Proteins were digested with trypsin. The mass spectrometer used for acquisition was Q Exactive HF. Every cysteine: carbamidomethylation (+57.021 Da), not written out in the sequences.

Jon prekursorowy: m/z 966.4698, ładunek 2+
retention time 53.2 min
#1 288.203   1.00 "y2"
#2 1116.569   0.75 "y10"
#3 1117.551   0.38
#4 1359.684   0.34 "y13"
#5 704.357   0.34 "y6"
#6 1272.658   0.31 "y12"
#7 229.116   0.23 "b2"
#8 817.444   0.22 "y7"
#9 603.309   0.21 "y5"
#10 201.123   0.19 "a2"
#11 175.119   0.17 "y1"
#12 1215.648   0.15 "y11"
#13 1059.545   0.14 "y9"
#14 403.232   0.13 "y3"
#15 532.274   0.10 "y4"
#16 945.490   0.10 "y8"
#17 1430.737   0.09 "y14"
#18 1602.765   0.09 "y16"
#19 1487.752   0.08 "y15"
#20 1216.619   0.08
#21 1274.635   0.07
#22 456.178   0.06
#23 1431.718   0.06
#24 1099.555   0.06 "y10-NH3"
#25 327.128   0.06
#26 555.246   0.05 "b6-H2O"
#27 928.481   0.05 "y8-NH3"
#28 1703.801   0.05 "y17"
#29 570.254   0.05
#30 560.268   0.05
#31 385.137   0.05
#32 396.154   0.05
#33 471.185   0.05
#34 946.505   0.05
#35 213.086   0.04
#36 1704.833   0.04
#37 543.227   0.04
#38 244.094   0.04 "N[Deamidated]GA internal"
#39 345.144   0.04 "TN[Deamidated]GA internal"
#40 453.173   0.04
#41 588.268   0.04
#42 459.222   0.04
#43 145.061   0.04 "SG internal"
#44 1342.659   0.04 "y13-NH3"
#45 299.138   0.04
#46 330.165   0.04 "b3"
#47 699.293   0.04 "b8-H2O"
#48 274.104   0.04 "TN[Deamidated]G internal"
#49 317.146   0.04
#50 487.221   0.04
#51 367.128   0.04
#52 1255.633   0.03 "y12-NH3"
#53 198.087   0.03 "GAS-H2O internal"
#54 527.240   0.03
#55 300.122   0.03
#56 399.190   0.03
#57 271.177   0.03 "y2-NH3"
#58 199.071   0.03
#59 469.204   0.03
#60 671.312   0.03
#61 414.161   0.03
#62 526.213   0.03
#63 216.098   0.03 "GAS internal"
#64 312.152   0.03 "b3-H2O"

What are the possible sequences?
VETN[Deamidated]GASGVGNQLTAEDIR, 99%

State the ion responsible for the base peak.
The ion observed at m/z 288.203 is y2. It represents the last 2 residues (IR), charge 1+.

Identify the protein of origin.
PTS system, fructose specific IIABC components (SP_0877, A0A0H2UPH7), residues 201 to 219.